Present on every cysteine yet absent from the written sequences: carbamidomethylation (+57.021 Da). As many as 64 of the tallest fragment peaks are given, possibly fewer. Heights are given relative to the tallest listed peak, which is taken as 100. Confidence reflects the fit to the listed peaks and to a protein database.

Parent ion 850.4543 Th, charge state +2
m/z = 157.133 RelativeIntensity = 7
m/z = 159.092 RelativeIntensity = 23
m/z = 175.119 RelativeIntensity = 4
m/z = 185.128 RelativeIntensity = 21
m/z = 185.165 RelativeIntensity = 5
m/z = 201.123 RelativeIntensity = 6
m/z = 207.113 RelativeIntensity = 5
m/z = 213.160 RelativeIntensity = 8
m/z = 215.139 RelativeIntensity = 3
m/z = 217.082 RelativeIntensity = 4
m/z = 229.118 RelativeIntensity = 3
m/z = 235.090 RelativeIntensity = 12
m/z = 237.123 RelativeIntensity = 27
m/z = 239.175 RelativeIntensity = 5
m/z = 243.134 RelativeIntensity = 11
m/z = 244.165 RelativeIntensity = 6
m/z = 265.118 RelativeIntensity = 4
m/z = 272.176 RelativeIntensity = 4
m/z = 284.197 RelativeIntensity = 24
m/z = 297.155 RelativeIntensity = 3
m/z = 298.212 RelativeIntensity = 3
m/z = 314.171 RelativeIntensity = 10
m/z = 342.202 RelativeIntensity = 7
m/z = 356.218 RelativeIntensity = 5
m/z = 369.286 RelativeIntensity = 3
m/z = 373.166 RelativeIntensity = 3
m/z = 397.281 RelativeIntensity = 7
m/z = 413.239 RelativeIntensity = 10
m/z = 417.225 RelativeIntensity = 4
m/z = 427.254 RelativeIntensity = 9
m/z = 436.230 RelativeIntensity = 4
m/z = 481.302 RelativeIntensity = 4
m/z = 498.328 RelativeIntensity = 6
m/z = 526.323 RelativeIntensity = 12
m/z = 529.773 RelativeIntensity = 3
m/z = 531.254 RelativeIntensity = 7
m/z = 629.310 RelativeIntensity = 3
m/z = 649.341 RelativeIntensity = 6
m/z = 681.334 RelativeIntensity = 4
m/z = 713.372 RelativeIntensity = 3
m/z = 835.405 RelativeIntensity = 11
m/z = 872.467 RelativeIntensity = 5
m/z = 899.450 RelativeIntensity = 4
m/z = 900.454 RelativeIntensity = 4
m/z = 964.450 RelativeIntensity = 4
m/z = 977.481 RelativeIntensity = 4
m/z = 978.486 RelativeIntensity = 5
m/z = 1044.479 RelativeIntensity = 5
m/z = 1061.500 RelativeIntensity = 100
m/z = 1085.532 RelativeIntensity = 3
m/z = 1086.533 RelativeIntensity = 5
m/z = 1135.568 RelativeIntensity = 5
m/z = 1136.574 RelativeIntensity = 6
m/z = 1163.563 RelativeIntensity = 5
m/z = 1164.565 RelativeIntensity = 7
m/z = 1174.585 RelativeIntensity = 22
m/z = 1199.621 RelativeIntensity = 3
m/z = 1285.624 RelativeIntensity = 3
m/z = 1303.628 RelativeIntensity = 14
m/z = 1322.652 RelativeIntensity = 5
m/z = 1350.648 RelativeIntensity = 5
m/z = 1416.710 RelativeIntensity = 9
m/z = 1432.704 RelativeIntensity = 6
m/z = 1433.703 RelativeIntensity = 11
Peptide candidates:
  ALVLELPEGENVNFR, confident
Modifications: none | Elemental formula: C76H122N20O24 | Monoisotopic mass: 1698.8941 Da | Precursor mass error: -0.0 ppm | Backbone bonds with an ion: 10 of 14 | Protein's organism: Ruegeria pomeroyi | Order not shown by the fragments: A1-L2, G9-E10, N11-V12, N13-F14
Annotation: 1061.500 [y9], 284.197 [b3], 1174.585 [y10], 185.128 [b2], 1303.628 [y11], 526.323 [b5], 835.405 [y7], 243.134 [internal-LE], 1416.710 [y12], 213.160 [internal-LV], 531.254 [y9^2], 157.133 [a2], 397.281 [b4], 342.202 [internal-VLE], 498.328 [a5], 649.341 [y5], 356.218 [internal-LEL], 1044.479 [y9-NH3], 185.165 [internal-LV-CO], 964.450 [y8], 175.119 [y1], 436.230 [y3], 215.139 [internal-LE-CO], 369.286 [a4], 1285.624 [y11-H2O]
Probable co-eluting peptide: TYPYRPAQWWLSE (2+, m/z 848.91): 265.118 [b2], 681.334 [b5], 977.481 [b8], 1163.563 [b9], 1432.704 [y11]

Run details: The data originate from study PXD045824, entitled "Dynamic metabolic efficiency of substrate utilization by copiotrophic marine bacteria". Species in the dataset: Alteromonas macleodii and Ruegeria pomeroyi DSS-3. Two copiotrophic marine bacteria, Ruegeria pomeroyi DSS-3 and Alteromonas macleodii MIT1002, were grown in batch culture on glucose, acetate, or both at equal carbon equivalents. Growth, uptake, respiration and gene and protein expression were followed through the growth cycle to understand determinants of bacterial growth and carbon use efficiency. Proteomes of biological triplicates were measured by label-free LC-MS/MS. Experimental condition: strain: DSS-3; material: cells; medium: glucose + acetate. The sample was digested using trypsin. Spectra from Orbitrap Fusion.